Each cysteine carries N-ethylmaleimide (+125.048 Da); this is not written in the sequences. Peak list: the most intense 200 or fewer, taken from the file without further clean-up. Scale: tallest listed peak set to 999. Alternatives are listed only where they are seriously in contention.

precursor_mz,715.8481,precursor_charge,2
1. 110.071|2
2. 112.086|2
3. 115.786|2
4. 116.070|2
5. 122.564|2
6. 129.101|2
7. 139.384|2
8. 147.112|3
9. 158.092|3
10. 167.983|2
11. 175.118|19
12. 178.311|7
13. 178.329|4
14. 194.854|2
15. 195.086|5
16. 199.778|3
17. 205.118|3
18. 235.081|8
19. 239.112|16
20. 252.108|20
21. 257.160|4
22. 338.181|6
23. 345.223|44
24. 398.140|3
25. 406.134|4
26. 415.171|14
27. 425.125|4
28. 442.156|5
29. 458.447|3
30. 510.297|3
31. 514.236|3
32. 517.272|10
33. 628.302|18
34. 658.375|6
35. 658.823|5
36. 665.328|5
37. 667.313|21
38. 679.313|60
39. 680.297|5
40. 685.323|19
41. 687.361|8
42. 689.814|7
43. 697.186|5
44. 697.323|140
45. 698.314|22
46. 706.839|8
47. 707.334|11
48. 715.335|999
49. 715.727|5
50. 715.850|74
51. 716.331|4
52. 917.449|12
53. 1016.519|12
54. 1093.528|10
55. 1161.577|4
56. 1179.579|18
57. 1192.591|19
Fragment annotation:
- Imm-H, 110.071
- y1-H2O, 129.101
- y1, 147.112
- b2-NH3, 235.081
- b2, 252.108
- b3-NH3, 398.140
- b3, 415.171
- b4, 514.236
- y6, 658.375
- y12 2+, 658.823
- prec-H2O 2+, 706.839
- prec-NH3 2+, 707.334
- y9, 917.449
- y10, 1016.519
- y11-H2O, 1161.577
- y11, 1179.579
Leading candidate: NHYVSGDSPDIVK [99%]
Mods: none
Chemical formula: C62H95N17O22
Monoisotopic mass: 1429.6838 Da
Intensity explained: 8%
Neutral mass: 1429.682 Da
Peptide ends: one end was not made by the enzyme

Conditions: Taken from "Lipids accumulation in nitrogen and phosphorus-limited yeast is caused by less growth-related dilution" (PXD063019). Species in the dataset: Yarrowia lipolytica and Rhodotorula toruloides. Experimental condition: strain: IFO0880; material: cells; method: label-free data-dependent acquisition, Orbitrap Fusion Lumos. Digestion of the proteins employed trypsin. For these spectra the fragmentation method was HCD.